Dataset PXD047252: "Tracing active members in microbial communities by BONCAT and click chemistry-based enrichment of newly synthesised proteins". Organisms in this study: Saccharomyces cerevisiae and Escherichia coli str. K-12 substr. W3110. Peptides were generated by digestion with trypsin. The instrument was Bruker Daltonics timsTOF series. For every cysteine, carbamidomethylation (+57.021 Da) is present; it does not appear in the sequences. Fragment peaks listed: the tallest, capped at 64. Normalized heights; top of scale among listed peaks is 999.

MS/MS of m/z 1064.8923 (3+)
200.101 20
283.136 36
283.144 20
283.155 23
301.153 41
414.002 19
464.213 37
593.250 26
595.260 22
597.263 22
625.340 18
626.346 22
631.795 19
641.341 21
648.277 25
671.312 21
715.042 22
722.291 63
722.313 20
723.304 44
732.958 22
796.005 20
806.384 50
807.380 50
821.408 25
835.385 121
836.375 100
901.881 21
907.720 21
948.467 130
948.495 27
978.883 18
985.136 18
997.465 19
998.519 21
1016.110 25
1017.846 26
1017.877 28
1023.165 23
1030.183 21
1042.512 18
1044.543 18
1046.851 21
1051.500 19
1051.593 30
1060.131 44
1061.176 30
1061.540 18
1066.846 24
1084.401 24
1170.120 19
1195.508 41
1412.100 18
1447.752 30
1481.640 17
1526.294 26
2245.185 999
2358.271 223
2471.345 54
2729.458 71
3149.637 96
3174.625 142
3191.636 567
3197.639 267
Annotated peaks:
641.341 → y11 2+
2245.185 → y20
2358.271 → y21 +I
2471.345 → y22 +L
2729.458 → y24 +EE
998.519 → y26 3+ +TY
200.101 → b2 +[+43.0058]-VG
301.153 → b3 +T
464.213 → b4 +Y
593.250 → b5 +E
722.291 → b6 +E
835.385 → b7 +L
948.467 → b8 +I
283.136 → b3-H2O
Assignment: [+43.0058]-VGTYEELIPQADLVINLTPDKQHSDVVR, 40%; alternatively something unlisted, 60%
Measured neutral mass: 3191.655 Da